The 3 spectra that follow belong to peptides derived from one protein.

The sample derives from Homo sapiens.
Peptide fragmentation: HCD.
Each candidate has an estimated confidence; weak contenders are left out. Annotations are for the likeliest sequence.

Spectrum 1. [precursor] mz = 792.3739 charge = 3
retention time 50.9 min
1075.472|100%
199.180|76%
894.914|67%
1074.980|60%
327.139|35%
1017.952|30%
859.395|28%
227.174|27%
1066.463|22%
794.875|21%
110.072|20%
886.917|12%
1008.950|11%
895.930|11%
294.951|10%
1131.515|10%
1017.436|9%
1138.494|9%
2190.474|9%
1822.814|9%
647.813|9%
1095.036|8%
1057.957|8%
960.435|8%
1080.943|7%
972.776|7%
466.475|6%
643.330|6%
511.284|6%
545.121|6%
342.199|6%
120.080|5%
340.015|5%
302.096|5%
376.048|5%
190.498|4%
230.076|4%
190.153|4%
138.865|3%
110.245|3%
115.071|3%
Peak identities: 327.139 -> y3 +HGN; 647.813 -> y11(2+); 794.875 -> y13(2+) +FF; 859.395 -> y14(2+) +E; 894.914 -> y15(2+) +A; 960.435 -> y16(2+) +M; 1131.515 -> y19(2+) +LDN; 227.174 -> b2 +LL; 342.199 -> b3 +D; 1008.950 -> y17-17(2+); 1066.463 -> y18-17(2+); 199.180 -> a2; 230.076 -> int(DN); 110.072 -> imm H; 120.080 -> imm F
Peptide matches:
#1 LLDNMAEFFRPTEQDLQHGN	0.99

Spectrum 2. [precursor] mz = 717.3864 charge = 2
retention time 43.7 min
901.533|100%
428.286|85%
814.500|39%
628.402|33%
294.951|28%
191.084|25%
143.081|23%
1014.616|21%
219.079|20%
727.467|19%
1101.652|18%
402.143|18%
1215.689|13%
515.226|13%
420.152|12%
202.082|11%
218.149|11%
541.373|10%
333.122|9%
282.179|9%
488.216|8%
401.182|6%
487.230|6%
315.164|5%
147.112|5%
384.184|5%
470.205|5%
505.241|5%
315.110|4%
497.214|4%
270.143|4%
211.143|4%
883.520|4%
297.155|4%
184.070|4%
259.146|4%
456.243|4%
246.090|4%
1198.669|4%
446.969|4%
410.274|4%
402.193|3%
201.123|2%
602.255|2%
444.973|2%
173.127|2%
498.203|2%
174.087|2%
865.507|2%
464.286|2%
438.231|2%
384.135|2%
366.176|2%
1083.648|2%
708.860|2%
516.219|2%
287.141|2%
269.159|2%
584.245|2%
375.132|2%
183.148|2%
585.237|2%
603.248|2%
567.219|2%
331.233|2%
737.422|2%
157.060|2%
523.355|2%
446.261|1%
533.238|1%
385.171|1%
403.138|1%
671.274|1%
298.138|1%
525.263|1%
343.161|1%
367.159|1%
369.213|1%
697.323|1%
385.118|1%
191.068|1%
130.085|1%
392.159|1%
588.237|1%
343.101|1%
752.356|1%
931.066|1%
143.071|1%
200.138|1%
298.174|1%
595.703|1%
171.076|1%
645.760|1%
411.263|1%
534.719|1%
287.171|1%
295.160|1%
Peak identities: 147.112 -> y1 +K; 218.149 -> y2 +A; 331.233 -> y3 +L; 428.286 -> y4 +P; 541.373 -> y5 +L; 628.402 -> y6 +S; 727.467 -> y7 +V; 814.500 -> y8 +S; 901.533 -> y9 +S; 1014.616 -> y10 +L; 1101.652 -> y11 +S; 1215.689 -> y12 +N; 219.079 -> b2 +SM; 333.122 -> b3 +N; 420.152 -> b4 +S; 533.238 -> b5 +L; 130.085 -> y1-17; 200.138 -> y2-18; 201.123 -> y2-17; 410.274 -> y4-18; 411.263 -> y4-17; 883.520 -> y9-18; 1083.648 -> y11-18; 1198.669 -> y12-17; 315.110 -> b3-18; 402.143 -> b4-18; 515.226 -> b5-18; 602.255 -> b6-18; 603.248 -> b6-17; 191.084 -> a2; 392.159 -> a4; 505.241 -> a5; 174.087 -> int(NS-28); 183.148 -> int(LP-28); 184.070 -> int(NS-18); 202.082 -> int(NS); 211.143 -> int(LP); 246.090 -> int(MN); 282.179 -> int(PLA); 297.155 -> int(NSL-18); 298.174 -> int(SLP); 315.164 -> int(NSL)
Peptide matches:
#1 SMNSLSSVSLPLAK	0.99

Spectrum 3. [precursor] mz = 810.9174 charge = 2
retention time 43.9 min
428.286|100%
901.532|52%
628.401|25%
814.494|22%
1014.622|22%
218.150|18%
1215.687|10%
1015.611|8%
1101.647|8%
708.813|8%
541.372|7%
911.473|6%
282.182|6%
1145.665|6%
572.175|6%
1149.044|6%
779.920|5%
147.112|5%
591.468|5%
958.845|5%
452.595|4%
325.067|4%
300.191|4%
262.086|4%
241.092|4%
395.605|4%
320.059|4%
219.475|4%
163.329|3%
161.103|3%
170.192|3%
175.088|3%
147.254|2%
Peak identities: 147.112 -> y1 +K; 218.150 -> y2 +A; 428.286 -> y4 +PL; 541.372 -> y5 +L; 628.401 -> y6 +S; 814.494 -> y8 +SV; 901.532 -> y9 +S; 1014.622 -> y10 +L; 1101.647 -> y11 +S; 1215.687 -> y12 +N; 241.092 -> b3-18; 262.086 -> int(M[+15.9949]N); 282.182 -> int(PLA); 300.191 -> int(VSL)
Peptide matches:
#1 GNSM[+15.9949]NSLSSVSLPLAK	0.99

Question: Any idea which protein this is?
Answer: Peroxisomal biogenesis factor 3 (PEX3, P56589).

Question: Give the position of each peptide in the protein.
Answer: LLDNMAEFFRPTEQDLQHGN (291-310), GNSMNSLSSVSLPLAK (309-324), SMNSLSSVSLPLAK (311-324).

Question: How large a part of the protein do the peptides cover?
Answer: The protein has 373 residues and they cover 34 of them (9%).